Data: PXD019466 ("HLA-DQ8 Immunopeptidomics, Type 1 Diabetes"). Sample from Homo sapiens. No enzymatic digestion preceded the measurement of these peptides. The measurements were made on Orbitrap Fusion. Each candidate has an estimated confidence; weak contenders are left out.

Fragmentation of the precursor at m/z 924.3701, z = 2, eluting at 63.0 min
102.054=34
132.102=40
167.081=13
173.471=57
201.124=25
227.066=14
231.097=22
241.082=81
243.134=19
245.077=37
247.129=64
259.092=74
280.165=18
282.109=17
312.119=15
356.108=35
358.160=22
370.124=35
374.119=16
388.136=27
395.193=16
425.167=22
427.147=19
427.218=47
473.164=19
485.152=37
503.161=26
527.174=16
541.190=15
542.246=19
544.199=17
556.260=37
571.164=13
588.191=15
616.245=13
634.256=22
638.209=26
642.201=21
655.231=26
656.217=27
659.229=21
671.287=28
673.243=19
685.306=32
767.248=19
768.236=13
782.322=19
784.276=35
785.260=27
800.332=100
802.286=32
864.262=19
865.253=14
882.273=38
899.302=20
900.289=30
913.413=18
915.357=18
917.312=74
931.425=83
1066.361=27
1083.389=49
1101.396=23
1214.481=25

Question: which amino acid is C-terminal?
Leucine or isoleucine, symbol L/I.

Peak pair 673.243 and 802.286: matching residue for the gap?
Gap 129.043: glutamate (E), residue mass 129.043.

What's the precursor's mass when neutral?
1846.726 Da, the result of (m/z minus 1.00728) times 2.

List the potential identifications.
EEADNNEDPSIEEEDL
Match confidence: 0.99

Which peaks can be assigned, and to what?
102.054 (a1); 132.102 (y1); 201.124 (int. SI); 227.066 (int. ED-H2O); 231.097 (a2); 241.082 (b2-H2O); 243.134 (int. IE); 245.077 (int. ED); 247.129 (y2); 259.092 (b2); 312.119 (b3-H2O); 356.108 (int. EED-H2O); 358.160 (y3-H2O); 370.124 (int. EEE-H2O); 374.119 (int. EED); 388.136 (int. EEE); 427.147 (b4-H2O); 427.218 (int. PSIE); 473.164 (int. DNNE); 503.161 (int. EEED); 541.190 (b5-H2O); 556.260 (int. PSIEE); 616.245 (y5-H2O); 634.256 (y5); 655.231 (b6-H2O); 656.217 (b6-NH3); 673.243 (b6); 685.306 (int. PSIEEE); 784.276 (b7-H2O); 785.260 (b7-NH3); 802.286 (b7); 899.302 (b8-H2O); 900.289 (b8-NH3); 913.413 (y8-H2O); 915.357 (prec-H2O^2+); 917.312 (b8); 931.425 (y8); 1083.389 (b10-H2O); 1101.396 (b10); 1214.481 (b11)

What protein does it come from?
Keratinocyte-associated transmembrane protein 2 (KCT2, Q8NC54), residues 114 to 129.